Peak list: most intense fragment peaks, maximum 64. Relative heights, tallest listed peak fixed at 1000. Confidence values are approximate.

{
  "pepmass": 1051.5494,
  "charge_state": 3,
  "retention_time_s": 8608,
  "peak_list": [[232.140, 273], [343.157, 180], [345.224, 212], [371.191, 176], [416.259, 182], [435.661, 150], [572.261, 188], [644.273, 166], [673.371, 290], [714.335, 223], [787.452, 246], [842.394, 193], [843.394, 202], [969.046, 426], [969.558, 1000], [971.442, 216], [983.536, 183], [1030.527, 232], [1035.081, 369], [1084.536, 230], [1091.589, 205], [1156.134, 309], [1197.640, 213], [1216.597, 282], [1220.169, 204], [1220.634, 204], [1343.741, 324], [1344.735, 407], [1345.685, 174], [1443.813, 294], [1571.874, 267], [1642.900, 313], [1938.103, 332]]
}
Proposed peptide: VLDDEAAQELMPVVAGAVFTLTAHLSQ(+0.98)AVR
Estimated confidence: medium
Measured neutral mass: 3151.626 Da
Ions assigned: 345.224 y3, 572.261 b5, 714.335 b7, 842.394 b8, 843.394 b8 M+1, 969.558 y19^2, 971.442 b9, 983.536 y9, 1035.081 y20^2, 1084.536 b10, 1156.134 y22^2, 1220.169 y23^2, 1344.735 y12, 1443.813 y13, 1571.874 y15, 1642.900 y16, 1938.103 y19

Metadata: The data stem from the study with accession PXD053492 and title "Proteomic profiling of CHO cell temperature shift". The sample was obtained from Cricetulus griseus. Experimental condition: strain: CHO-K1 (monoclonal antibody producing); material: cells; medium: SFM-II; treatment: 37 °C (no shift). Enzymatic digestion was performed using trypsin. MS instrument: Orbitrap Eclipse | fragmentation: HCD.